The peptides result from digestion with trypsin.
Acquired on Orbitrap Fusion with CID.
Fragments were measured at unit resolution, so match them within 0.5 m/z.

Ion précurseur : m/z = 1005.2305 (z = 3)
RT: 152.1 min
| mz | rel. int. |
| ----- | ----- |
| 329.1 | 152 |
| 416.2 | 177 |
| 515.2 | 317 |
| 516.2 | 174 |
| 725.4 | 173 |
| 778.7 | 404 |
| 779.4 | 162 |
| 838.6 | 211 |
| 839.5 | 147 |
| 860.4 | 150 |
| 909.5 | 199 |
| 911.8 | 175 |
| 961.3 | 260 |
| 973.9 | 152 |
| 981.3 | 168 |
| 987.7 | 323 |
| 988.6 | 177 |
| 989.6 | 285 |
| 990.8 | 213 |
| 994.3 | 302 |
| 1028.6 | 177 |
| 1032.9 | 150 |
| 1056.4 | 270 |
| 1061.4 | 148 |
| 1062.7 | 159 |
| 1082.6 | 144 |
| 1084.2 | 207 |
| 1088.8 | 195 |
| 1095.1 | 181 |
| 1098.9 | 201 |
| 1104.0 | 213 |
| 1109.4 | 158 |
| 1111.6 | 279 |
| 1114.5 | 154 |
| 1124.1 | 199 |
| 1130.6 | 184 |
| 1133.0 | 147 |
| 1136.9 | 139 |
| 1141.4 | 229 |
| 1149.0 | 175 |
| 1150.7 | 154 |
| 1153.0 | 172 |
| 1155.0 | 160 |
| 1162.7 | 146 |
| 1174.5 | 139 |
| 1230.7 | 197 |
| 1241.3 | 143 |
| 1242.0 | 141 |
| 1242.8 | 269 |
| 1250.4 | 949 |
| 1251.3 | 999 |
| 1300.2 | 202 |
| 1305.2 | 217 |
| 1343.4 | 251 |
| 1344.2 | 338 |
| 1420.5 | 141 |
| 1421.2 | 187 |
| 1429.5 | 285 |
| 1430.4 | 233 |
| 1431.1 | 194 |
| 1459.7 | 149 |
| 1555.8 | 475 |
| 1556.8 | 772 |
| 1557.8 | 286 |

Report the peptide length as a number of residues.
It has 23 residues.

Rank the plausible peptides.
{"(tmt)-VSVPLIAQGNSYPSETTVK(tmt)YVFR": "near certain, 99%"}

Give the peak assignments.
* 1250.4 = y20^2+
* 1555.8 = y11 or b13
* 778.7 = y11^2+ or b13^2+
* 987.7 = b17^2+
* 515.2 = b3
* 1242.8 = y8
* 1343.4 = y22^2+
* 838.6 = b6
* 1300.2 = y21^2+
* 909.5 = b7
* 1088.8 = y17^2+
* 416.2 = b2
* 725.4 = b5
* 329.1 = b1
* 860.4 = y12^2+
* 839.5 = b6 M+1
* 1420.5 = b22^2+

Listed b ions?
b1, b2, b3, b5, b6, b7, b17 and b22.

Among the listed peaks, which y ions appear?
y8, y12, y17, y20, y21 and y22.

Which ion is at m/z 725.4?
mz=725.4; ion=b5; description=the first 5 residues (VSVPL), charge 1+

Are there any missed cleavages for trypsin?
1 (after K19).